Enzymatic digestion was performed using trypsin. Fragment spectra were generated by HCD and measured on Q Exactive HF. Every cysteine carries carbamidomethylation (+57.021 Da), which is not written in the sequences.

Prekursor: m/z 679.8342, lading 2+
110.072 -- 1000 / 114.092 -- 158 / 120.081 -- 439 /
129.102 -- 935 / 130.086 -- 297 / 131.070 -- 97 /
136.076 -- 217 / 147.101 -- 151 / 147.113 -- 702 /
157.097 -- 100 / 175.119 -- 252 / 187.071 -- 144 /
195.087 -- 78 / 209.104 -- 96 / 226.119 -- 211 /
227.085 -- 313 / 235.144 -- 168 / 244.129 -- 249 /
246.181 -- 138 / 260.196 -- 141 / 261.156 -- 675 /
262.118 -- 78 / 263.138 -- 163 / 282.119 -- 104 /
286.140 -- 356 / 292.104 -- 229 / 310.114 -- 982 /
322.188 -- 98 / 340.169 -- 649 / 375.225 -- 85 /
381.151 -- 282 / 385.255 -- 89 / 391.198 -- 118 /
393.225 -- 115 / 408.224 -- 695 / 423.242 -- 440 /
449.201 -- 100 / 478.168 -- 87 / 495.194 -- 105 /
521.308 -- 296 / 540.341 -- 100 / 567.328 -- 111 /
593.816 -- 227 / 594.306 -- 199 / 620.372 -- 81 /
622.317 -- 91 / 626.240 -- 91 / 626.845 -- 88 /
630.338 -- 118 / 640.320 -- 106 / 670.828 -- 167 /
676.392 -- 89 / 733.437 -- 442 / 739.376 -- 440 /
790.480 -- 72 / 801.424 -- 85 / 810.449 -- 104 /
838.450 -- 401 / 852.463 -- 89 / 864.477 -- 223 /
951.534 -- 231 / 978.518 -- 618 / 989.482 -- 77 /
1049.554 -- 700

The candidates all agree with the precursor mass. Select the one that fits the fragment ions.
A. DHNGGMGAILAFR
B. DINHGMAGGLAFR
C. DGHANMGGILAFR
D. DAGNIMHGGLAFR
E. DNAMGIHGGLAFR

Best fit: C

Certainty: 99%
Identified fragments:
175.119 y1
322.188 y2
393.225 y3
733.437 y7
864.477 y8
978.518 y9
1049.554 y10
593.816 y11++
622.317 y12++
310.114 b3
381.151 b4
495.194 b5
626.240 b6
292.104 b3-H2O
478.168 b5-NH3
282.119 a3
670.828 parent-H2O++
110.072 imm H
120.081 imm F